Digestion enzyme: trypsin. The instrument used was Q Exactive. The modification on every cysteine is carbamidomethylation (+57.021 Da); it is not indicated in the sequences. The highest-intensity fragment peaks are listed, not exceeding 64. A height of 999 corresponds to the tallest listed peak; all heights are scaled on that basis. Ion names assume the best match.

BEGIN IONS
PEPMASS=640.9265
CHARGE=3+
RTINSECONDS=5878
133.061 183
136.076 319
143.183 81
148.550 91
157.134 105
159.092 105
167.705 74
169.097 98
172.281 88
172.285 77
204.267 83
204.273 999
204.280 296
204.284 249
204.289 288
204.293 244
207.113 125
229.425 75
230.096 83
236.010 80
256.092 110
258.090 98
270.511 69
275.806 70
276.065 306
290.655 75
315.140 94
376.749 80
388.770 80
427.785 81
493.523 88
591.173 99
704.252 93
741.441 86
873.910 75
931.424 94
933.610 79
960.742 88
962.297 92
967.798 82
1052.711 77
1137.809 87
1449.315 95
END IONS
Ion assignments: 276.065 (b2) | 591.173 (b5) | 704.252 (b6)
Sequence: DCAEDIPCLFFDCMK
Reliability: 0.60